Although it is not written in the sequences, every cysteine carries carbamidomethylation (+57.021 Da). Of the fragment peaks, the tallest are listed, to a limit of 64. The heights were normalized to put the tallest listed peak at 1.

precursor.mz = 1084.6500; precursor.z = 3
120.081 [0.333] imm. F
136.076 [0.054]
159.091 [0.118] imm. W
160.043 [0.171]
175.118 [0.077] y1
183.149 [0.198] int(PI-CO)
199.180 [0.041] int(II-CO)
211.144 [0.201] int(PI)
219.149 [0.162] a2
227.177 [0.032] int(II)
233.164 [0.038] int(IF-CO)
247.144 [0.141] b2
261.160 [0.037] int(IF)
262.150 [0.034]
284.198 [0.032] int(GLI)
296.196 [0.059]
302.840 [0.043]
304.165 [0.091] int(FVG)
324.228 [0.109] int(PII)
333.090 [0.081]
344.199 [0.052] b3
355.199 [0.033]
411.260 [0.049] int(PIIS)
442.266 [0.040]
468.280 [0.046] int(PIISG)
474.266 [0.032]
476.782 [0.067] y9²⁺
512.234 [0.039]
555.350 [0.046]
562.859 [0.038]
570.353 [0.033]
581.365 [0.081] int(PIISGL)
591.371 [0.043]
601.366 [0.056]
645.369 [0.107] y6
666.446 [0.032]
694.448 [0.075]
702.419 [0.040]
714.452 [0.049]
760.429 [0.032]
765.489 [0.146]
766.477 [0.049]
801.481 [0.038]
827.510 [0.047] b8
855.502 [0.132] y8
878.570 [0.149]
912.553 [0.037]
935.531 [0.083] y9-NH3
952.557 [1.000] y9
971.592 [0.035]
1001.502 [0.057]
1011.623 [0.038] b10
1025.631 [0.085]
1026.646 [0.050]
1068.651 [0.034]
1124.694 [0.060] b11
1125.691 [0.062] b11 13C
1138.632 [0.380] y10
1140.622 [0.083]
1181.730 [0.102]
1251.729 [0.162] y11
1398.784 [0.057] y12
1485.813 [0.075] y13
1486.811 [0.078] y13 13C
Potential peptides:
#1 FVPIISGLIAIFVGILLSFIWPPIGTAIQR, probability 0.90
PTMs: none | Formula: C162H255N35O35 | Calculated mass: 3250.9250 Da | Precursor error: +1.0 ppm | Intensity explained: 69% | Cleavages seen: 13 of 29 | Precursor neutral mass: 3250.928 Da | Order not shown by the fragments: F1-V2, I4-L8, I9-A10, F12-L17, P23-I24, G25-Q29

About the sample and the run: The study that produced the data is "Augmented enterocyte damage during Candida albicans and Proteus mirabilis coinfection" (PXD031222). Organisms in this study: Candida albicans and Proteus mirabilis HI4320. Sample conditions: strain: HI4320; medium: KBM cell culture medium; treatment: none (unconditioned medium); time: 5 h. The digesting enzyme was trypsin. Tandem mass spectra were obtained on Q Exactive HF.